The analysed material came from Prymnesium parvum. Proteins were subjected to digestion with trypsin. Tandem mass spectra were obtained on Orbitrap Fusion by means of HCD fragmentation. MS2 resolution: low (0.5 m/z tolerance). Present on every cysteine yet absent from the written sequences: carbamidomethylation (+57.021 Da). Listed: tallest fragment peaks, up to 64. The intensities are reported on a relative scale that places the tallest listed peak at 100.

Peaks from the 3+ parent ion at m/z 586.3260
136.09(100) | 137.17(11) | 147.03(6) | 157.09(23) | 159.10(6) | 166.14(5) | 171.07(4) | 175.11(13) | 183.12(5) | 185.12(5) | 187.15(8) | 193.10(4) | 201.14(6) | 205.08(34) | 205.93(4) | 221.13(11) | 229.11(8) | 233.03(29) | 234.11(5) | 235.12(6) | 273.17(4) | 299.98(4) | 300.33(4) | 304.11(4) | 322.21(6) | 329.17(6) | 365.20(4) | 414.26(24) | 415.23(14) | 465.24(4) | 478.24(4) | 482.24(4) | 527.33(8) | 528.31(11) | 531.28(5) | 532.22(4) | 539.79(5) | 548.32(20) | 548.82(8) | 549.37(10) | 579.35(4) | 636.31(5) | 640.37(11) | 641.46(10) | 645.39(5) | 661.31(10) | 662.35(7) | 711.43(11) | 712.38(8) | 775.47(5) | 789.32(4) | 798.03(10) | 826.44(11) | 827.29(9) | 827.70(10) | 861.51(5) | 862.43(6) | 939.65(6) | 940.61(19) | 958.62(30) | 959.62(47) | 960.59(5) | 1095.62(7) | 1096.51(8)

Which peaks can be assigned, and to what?
175.11 y1, 548.32 y4, 661.31 y5, 861.51 y7, 958.62 y8, 1095.62 y9, 221.13 b2, 322.21 b3, 1096.51 b10, 157.09 y1-H2O, 940.61 y8-H2O, 304.11 b3-H2O, 193.10 a2, 136.09 imm(Y)

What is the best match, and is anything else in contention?
YGTLNIHPSLLPLYR (0.99)

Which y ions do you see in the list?
y1, y4, y5, y7, y8 and y9.

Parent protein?
Methionyl-tRNA formyltransferase, mitochondrial (AB1Y20_010639, A0AB34IQ40), residues 131 to 145.